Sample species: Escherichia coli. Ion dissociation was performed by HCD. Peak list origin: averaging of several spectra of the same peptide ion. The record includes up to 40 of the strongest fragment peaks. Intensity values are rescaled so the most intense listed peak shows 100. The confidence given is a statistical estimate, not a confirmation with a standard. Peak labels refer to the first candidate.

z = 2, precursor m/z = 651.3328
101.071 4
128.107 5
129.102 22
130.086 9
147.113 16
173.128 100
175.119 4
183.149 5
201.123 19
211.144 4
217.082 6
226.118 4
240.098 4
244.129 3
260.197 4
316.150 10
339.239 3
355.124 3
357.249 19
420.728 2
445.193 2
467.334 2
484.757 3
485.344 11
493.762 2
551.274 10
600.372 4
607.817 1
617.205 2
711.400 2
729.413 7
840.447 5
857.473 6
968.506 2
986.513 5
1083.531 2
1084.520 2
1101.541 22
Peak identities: 101.071 imm Q; 129.102 y1-H2O; 130.086 y1-NH3; 147.113 y1; 173.128 a2; 183.149 internal PL-CO; 201.123 b2; 211.144 internal PL; 244.129 internal DK; 260.197 y2; 316.150 b3; 339.239 y3-H2O; 357.249 y3; 420.728 y7-NH3++; 445.193 b4; 467.334 y4-H2O; 484.757 y8-H2O++; 485.344 y4; 493.762 y8++; 551.274 y9++; 600.372 y5; 607.817 y10++; 711.400 y6-H2O; 729.413 y6; 840.447 y7-NH3; 857.473 y7; 968.506 y8-H2O; 986.513 y8; 1083.531 y9-H2O; 1084.520 y9-NH3; 1101.541 y9
Possible peptides: {"SIDEQEDKPLK": "99%"}
Backbone bonds with an ion: 10 of 10
Protein match: tRNA sulfurtransferase (thiI, P77718)
Location: 415-425
Protein's organism: Escherichia coli